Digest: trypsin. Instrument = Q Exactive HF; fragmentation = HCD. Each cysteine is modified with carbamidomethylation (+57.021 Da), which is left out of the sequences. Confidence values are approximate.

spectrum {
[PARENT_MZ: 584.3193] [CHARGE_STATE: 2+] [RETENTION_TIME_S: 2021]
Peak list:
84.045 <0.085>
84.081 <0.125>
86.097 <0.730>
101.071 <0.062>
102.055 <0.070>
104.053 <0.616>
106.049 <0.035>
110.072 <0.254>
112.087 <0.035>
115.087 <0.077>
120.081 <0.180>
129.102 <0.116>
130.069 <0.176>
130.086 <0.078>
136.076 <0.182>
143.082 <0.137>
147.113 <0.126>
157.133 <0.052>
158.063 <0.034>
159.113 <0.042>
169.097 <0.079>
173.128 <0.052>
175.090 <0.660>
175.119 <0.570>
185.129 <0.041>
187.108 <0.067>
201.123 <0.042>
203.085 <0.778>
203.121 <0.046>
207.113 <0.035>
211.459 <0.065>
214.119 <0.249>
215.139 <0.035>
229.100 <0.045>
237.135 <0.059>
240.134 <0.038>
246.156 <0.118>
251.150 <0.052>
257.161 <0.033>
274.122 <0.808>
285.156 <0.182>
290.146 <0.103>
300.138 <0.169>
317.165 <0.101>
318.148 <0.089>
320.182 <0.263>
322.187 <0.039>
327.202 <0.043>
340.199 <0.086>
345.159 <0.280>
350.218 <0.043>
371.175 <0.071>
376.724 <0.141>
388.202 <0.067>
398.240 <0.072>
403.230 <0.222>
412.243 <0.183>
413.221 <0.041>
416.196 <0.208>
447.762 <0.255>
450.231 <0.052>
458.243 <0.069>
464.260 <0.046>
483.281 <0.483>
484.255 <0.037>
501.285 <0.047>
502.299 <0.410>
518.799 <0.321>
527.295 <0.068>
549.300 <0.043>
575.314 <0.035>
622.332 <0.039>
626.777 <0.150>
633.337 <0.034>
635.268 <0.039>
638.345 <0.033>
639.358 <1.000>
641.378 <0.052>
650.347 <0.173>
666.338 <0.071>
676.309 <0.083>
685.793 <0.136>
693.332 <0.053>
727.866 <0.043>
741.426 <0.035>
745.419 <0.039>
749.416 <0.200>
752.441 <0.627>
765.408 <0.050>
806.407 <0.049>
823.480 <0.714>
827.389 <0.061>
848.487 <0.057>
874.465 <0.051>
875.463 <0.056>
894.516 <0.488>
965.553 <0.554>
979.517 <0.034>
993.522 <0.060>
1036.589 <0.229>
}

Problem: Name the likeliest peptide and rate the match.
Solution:
#1 MAAAALHVLDR	almost certain, 99%

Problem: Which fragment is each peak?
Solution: immonium L/I (86.097); immonium M (104.053); immonium H (110.072); immonium R-NH3 (112.087); int AA-CO (115.087); int AA (143.082); int AL-CO (157.133); a2 (175.090); y1 (175.119); int AL (185.129); b2 (203.085); int AAA (214.119); int HV (237.135); int LH (251.150); b3 (274.122); int AAAA (285.156); y2 (290.146); a4 (317.165); y5++ (320.182); int ALH (322.187); int AAAL (327.202); b4 (345.159); int LHV (350.218); y6++ (376.724); a5 (388.202); y3 (403.230); y7++ (412.243); b5 (416.196); y8++ (447.762); y9++ (483.281); y4 (502.299); y10++ (518.799); precursor-H2O++ (575.314); y5-NH3 (622.332); a7 (638.345); y5 (639.358); b7 (666.338); y6 (752.441); b8 (765.408); y7 (823.480); y8 (894.516); y9 (965.553); b10 (993.522); y10 (1036.589)